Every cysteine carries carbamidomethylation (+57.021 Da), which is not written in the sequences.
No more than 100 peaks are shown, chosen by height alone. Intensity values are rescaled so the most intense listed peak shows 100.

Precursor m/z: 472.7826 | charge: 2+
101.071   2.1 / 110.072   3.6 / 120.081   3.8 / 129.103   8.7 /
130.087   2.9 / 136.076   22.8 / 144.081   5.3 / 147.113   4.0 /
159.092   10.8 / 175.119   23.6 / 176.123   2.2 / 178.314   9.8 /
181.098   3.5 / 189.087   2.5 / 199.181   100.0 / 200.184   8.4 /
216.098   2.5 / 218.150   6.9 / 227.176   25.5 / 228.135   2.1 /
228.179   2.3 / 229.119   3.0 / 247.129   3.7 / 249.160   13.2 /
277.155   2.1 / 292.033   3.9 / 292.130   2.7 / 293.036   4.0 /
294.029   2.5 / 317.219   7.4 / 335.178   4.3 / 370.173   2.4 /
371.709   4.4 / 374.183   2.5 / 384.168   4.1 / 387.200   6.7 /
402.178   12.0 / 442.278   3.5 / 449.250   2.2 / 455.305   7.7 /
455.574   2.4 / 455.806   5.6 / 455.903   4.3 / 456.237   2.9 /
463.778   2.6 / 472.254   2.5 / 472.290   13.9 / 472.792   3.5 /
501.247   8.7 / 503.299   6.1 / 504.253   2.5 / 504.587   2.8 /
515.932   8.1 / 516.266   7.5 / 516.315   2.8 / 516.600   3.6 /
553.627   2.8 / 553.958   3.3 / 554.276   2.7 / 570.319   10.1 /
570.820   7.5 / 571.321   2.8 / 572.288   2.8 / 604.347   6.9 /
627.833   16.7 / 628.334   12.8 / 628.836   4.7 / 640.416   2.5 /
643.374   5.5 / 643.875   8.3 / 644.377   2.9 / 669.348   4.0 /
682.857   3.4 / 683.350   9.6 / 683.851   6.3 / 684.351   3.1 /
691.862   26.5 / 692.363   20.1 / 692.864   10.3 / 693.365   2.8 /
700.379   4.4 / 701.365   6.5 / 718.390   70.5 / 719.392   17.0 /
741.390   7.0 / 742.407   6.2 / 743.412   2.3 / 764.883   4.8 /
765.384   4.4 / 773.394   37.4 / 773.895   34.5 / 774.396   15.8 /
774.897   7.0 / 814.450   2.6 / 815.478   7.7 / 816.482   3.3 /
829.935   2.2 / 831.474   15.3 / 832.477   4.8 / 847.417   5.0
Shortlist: {"LINTWVAK": "99%"}
Calculated mass: 943.5491 Da | Backbone bonds with an ion: 7 of 7 | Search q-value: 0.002 | Protein match: Plasma protease C1 inhibitor (SERPING1, P05155) | Position in protein: 261-268 | Taxon: Homo sapiens | Measured neutral mass: 943.551 Da
Marked peaks: 147.113 y1, 218.150 y2, 317.219 y3, 503.299 y4, 604.347 y5, 718.390 y6, 831.474 y7, 227.176 b2, 129.103 y1-H2O, 130.087 y1-NH3, 700.379 y6-H2O, 701.365 y6-NH3, 814.450 y7-NH3, 199.181 a2, 463.778 p-H2O²⁺, 384.168 int NTW-H2O, 387.200 int TWV, 402.178 int NTW, 501.247 int NTWV, 159.092 immonium W, 200.184 a2 M+1, 228.179 b2 M+1, 719.392 y6 M+1, 832.477 y7 M+1

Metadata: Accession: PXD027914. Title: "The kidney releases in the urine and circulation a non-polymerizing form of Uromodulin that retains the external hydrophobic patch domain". The biological source of the sample is Homo sapiens. Conditions of this sample: method: Orbitrap Fusion Lumos, trypsin digest, EThcD. The proteins were cleaved with trypsin. The spectra were recorded with HCD fragmentation.